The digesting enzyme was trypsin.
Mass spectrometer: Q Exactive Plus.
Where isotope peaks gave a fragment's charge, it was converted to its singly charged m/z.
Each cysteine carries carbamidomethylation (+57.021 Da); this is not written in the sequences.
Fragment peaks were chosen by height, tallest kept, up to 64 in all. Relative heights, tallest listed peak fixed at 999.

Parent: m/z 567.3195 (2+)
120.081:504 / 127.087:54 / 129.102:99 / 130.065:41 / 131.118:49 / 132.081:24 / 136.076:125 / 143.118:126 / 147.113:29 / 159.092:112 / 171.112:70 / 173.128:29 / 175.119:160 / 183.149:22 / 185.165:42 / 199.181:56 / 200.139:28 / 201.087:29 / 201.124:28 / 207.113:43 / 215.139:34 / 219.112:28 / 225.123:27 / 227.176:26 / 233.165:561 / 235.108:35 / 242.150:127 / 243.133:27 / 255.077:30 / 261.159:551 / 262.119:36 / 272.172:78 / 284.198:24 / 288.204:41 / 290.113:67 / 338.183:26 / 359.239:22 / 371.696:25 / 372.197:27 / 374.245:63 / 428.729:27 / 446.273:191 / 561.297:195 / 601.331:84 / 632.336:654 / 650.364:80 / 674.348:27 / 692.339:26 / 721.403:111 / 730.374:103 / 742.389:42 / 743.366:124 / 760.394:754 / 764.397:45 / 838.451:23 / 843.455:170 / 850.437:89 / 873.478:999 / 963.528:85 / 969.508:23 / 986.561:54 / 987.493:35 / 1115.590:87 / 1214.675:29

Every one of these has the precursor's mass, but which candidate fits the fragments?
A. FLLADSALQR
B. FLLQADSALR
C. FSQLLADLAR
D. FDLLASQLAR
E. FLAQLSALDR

(B)

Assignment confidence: 0.99
Fragment matches: y8 at 873.478; y7 at 760.394; y6 at 632.336; a2 at 233.165; b2 at 261.159; imm F at 120.081; y5 at 561.297; y4 at 446.273; y1 at 175.119; LQ internal at 242.150; y7-NH3 at 743.366; b3 at 374.245; LL-CO internal at 199.181; y9 at 986.561; y7-H2O at 742.389; y2 at 288.204; y8-NH3^2+ at 428.729; LL internal at 227.176; y7-H2O^2+ at 371.696; y3 at 359.239